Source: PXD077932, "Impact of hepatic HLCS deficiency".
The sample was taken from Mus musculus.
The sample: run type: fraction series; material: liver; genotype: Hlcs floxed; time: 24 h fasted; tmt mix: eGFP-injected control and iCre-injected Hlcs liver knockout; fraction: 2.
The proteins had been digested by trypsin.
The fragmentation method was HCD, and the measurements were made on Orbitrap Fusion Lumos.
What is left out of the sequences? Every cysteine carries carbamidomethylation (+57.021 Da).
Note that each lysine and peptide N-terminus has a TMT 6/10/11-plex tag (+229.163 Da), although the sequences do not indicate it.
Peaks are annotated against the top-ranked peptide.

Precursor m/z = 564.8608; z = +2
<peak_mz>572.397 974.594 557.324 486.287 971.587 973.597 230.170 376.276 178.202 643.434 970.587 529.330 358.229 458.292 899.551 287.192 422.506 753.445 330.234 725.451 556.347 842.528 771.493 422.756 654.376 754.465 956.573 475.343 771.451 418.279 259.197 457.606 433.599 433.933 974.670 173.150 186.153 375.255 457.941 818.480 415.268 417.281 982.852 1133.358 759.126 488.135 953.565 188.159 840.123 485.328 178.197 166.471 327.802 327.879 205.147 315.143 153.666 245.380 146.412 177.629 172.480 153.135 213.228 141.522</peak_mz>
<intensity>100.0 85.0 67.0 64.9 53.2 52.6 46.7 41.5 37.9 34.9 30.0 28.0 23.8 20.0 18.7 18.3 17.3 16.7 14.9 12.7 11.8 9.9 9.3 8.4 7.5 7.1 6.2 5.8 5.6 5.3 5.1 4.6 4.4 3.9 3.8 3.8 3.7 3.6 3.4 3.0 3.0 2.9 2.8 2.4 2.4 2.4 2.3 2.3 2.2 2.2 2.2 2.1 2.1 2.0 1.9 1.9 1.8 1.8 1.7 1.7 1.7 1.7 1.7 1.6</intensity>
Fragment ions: 230.170 = tag ion, 259.197 = a1, 287.192 = b1, 330.234 = a2, 358.229 = b2, 376.276 = y1, 458.292 = a3, 475.343 = y2, 486.287 = b3, 529.330 = a4, 556.347 = precursor-17^2, 557.324 = b4, 572.397 = y3, 643.434 = y4, 654.376 = b5, 725.451 = a6, 753.445 = b6, 754.465 = y5-17, 771.493 = y5, 842.528 = y6
Call: GAQAPVK
Reliability: very high
Could also be: none close
Modifications: only the fixed ones; Formula: C45[13C]8H91N11[15N]2O13; Error: +0.2 ppm; Bond coverage: 6 of 6; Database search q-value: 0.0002; Neutral mass: 1127.707 Da; Residues whose order the peaks leave open: none